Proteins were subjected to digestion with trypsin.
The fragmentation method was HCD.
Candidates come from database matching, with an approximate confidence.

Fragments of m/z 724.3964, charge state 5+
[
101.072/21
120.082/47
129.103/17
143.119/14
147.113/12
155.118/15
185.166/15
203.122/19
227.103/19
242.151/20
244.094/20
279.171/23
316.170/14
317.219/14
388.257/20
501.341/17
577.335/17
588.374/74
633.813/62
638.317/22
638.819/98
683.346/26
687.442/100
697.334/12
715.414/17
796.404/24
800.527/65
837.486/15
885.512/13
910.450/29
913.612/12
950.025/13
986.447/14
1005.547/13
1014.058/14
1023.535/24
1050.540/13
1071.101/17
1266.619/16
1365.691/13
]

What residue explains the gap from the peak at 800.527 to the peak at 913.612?
The two peaks differ by 113.085; this matches leucine or isoleucine (L/I), residue mass 113.084.

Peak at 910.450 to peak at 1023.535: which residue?
Measured gap 113.085 versus residue mass 113.084: a match to leucine or isoleucine (L/I).

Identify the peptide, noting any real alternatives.
* VMDTHLVNIQDVILQENLEKEDQILVSLAGLK: 0.99

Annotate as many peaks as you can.
y1 = 147.113; y3 = 317.219; y4 = 388.257; y5 = 501.341; y6 = 588.374; y7 = 687.442; y8 = 800.527; y9 = 913.612; y16 2+ = 885.512; y17 2+ = 950.025; y18 2+ = 1014.058; b6 = 697.334; b7 = 796.404; b8 = 910.450; b9 = 1023.535; b11 = 1266.619; b11 2+ = 633.813; b12 = 1365.691; b12 2+ = 683.346; y1-H2O = 129.103; y18-NH3 2+ = 1005.547; a2 = 203.122; int IQ = 242.151; int QD = 244.094; Q immonium = 101.072

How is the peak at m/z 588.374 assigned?
The identity of the m/z 588.374 peak is y6: the last 6 residues (SLAGLK), charge 1+.

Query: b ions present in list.
b6, b7, b8, b9, b11 and b12.

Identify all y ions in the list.
y1, y3, y4, y5, y6, y7, y8, y9, y16, y17 and y18.